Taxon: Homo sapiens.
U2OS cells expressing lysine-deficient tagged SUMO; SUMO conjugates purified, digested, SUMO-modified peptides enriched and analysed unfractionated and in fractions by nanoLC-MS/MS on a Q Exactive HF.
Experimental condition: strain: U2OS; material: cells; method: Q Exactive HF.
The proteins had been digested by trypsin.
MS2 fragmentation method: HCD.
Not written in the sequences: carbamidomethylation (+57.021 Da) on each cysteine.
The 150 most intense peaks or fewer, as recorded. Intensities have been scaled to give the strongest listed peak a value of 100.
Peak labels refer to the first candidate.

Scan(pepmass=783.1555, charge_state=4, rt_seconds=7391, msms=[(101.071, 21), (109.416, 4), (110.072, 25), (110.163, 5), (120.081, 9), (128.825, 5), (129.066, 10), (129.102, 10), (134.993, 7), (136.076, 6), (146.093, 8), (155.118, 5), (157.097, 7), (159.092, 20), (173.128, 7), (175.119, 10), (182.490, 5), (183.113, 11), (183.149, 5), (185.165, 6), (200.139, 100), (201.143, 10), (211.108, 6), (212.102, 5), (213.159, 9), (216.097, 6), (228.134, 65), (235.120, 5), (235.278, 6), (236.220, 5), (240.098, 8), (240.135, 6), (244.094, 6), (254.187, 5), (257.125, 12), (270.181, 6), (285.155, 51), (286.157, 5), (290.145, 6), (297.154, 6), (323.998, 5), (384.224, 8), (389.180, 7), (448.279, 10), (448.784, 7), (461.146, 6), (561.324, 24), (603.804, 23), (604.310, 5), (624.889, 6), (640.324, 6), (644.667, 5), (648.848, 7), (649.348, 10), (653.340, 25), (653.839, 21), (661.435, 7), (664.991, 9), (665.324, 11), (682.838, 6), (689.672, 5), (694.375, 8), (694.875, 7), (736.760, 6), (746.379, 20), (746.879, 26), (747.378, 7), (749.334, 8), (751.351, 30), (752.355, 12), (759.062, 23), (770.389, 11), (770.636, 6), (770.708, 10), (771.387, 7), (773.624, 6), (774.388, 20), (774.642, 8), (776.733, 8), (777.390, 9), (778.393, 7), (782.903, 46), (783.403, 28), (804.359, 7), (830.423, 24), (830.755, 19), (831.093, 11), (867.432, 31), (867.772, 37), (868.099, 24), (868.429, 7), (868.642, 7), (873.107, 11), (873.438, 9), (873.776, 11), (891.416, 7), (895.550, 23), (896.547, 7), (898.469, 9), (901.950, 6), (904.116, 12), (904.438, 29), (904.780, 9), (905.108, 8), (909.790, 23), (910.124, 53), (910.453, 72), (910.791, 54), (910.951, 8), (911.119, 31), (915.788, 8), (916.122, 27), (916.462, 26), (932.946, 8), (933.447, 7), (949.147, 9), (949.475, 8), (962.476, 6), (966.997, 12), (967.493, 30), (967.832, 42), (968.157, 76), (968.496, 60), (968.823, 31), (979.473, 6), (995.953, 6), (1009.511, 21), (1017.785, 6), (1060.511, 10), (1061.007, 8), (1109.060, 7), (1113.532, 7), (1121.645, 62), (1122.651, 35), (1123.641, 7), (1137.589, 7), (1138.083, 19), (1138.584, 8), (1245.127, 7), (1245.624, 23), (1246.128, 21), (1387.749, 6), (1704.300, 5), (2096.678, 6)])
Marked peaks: 175.119 y1 +R, 661.435 y5, 895.550 y7 +PH, 448.279 y7(2+), 1121.645 y9 +PE, 561.324 y9(2+), 1387.749 y11 +HE, 694.375 y11(2+), 644.667 y15(3+), 1109.060 y17(2+) +WV, 1137.589 y18(2+) +G, 1245.127 y20(2+) +SQ, 830.423 y20(3+), 873.107 y21(3+) +Q, 915.788 y22(3+) +Q, 228.134 b2 +NL, 285.155 b3 +G, 384.224 b4 +V, 211.108 b2-NH3, 995.953 b17-NH3(2+), 200.139 a2, 782.903 prec(4+), 270.181 int(LGV), 101.071 imm Q, 110.072 imm H, 120.081 imm F, 136.076 imm Y, 159.092 imm W, 201.143 a2 iso1, 286.157 b3 iso1, 448.784 y7(2+) iso1, 694.875 y11(2+) iso1, 830.755 y20(3+) iso1, 831.093 y20(3+) iso2, 873.438 y21(3+) iso1, 873.776 y21(3+) iso2, 896.547 y7 iso1, 916.122 y22(3+) iso1, 916.462 y22(3+) iso2, 1122.651 y9 iso1, 1138.083 y18(2+) iso1, 1138.584 y18(2+) iso2, 1245.624 y20(2+) iso1, 1246.128 y20(2+) iso2
Assignment: NLGVQQSQGWVHYMIHEPEPHILLFR isolated at M+1, 90%
PTMs: none
Molecular formula: C144H214N40O37S
Calculated monoisotopic mass: 3127.5814 Da
Bonds covered: 13 of 25
Organism: Homo sapiens
Observed mass: 3128.593 Da (M+1 peak)
Residues the ladder does not order: N1-L2, S7-Q8, W10-V11, H12-I15, H16-E17, P18-E19, P20-H21, I22-F25